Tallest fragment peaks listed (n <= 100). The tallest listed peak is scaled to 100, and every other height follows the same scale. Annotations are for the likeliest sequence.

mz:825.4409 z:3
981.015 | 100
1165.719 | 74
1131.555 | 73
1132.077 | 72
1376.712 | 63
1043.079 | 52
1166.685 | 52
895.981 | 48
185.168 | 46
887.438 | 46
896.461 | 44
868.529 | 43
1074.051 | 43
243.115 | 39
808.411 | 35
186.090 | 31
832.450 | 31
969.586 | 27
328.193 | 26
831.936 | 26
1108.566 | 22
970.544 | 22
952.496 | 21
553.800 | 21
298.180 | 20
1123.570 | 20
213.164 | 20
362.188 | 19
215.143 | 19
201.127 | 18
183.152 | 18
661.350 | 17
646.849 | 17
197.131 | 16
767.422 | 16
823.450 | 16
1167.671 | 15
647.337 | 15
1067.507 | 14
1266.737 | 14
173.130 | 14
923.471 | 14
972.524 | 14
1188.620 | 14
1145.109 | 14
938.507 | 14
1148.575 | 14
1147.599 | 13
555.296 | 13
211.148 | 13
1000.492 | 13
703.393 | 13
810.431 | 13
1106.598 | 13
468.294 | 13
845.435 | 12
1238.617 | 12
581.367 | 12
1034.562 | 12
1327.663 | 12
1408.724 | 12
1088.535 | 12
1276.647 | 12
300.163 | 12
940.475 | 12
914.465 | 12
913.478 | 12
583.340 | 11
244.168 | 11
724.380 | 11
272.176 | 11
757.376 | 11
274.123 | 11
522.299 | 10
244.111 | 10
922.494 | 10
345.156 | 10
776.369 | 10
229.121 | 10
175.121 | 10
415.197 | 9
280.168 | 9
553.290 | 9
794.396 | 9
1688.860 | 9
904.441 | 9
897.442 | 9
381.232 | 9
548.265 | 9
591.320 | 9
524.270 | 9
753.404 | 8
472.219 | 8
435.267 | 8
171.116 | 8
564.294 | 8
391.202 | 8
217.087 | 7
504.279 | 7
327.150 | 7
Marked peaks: 981.015 (y16++), 1131.555 (y18++), 895.981 (y14++), 185.168 (a2+), 887.438 (y14-NH3++), 1074.051 (y17++), 328.193 (b3+), 831.936 (y13++), 952.496 (y15++), 553.800 (y9++), 213.164 (b2+), 646.849 (y10++), 767.422 (y12++), 923.471 (b8-H2O+), 972.524 (y16-NH3++), 703.393 (y11++), 1106.598 (y9+), 272.176 (y2+), 175.121 (y1+), 553.290 (b5-H2O+)
Match: VLDWGLQEQLWPHMEALRPR
P(correct): 0.99
Mods: none
Calculated mass: 2473.2689 Da
Precursor mass error: +12.9 ppm
Share of listed intensity explained: 30%
Cleavages seen: 12 of 19
Protein: Inositol-3-phosphate synthase 1 (ISYNA1, Q9NPH2)
Location: 156-175
Protein's organism: Homo sapiens
Residues whose order the peaks leave open: V1-L2, P12-R18

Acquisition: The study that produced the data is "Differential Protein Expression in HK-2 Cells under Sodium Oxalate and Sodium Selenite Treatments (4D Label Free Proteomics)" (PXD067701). Sample: Homo sapiens. Protein digestion was performed with trypsin. Data were collected with HCD fragmentation on Q Exactive.